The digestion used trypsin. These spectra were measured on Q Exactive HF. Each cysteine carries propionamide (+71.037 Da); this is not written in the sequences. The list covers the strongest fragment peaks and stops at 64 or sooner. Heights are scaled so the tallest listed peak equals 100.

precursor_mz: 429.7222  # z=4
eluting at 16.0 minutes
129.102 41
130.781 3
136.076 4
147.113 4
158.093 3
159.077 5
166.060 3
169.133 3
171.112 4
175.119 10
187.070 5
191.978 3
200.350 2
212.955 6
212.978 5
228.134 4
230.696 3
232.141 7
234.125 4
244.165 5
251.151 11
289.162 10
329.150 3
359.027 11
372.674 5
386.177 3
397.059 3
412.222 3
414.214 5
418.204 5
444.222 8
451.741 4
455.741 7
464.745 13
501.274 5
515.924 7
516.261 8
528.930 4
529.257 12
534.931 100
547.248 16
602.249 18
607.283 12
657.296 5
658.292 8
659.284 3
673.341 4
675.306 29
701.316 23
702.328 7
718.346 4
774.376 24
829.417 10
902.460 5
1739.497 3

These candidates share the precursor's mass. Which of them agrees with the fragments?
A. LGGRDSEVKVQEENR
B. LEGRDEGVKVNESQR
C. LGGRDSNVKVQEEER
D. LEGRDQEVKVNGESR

A
b and y ions matched to peaks: 13 for A, 2 for B, 5 for C and 2 for D.

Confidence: secure, 99%
Fragment matches: 158.093 = y_1-17; 171.112 = b_2; 175.119 = y_1; 228.134 = b_3; 289.162 = y_2; 329.150 = y_5-18^2; 386.177 = int GGRD; 418.204 = y_3; 451.741 = y_7^2; 501.274 = y_8^2; 515.924 = y_13^3; 516.261 = y_13^3 isotope; 534.931 = y_14^3; 547.248 = y_4; 657.296 = y_5-18; 675.306 = y_5; 774.376 = y_6; 902.460 = y_7